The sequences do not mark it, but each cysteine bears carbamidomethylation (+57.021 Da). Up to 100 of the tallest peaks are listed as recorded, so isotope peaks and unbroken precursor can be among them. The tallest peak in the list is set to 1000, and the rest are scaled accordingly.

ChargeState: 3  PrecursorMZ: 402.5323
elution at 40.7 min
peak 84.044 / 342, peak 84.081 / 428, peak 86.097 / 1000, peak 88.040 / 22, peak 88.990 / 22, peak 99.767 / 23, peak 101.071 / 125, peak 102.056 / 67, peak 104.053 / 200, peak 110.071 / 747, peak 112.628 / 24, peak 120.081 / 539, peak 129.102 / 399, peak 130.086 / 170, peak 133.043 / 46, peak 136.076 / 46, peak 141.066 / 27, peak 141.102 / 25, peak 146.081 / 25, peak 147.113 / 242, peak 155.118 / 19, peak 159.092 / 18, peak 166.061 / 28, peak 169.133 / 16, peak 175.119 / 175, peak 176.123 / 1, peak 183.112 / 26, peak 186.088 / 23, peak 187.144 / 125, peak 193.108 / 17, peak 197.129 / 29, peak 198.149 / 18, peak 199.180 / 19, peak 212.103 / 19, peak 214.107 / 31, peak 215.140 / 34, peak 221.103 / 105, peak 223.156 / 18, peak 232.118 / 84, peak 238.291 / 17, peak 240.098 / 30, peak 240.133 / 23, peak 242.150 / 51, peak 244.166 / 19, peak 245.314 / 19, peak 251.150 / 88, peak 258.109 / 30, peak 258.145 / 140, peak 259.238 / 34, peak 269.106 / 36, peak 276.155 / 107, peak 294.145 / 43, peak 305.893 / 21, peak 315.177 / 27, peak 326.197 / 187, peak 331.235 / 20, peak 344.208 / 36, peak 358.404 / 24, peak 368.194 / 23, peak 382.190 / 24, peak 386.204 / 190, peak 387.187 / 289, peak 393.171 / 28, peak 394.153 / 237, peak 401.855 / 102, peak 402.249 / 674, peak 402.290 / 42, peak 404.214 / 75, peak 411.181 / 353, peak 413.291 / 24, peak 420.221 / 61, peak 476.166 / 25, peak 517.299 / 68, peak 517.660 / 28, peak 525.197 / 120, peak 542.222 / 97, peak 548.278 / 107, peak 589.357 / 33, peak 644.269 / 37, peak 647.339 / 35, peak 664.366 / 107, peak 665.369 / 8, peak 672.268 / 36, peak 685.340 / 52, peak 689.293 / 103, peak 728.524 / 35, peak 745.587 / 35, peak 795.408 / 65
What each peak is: 84.04 imm. E-H2O, 84.08 imm. K-NH3, 86.10 imm. L/I, 101.07 imm. Q, 102.06 imm. E, 104.05 imm. M, 110.07 imm. H, 120.08 imm. F, 129.10 y1-H2O, 130.09 y1-NH3, 133.04 a1, 147.11 y1, 223.16 internal LH-CO, 240.10 internal QE-H2O, 242.15 internal LQ, 251.15 internal LH, 258.11 internal QE, 258.15 y2-H2O, 269.11 internal HM, 276.16 y2, 382.19 internal LHM, 386.20 y3-H2O, 387.19 y3-NH3, 393.17 b3-H2O, 404.21 y3, 411.18 b3, 517.30 y4, 542.22 b4, 647.34 y5-NH3, 664.37 y5, 665.37 y5 isotope, 689.29 b5, 795.41 y6
Best candidate: CLHMFLQEK
Confidence: high
Modified residues: only the fixed ones
Intensity explained: 67%
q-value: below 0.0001
Protein match: Sorting nexin-3 (G4VLM8)
Location: 144-152
Protein's organism: Schistosoma mansoni
Order not shown by the fragments: C1-H3

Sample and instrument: Sample source (organism): Schistosoma mansoni. The sample: material: esophageal fragment; time: adult, 45 days after mouse infection. The digestion used trypsin.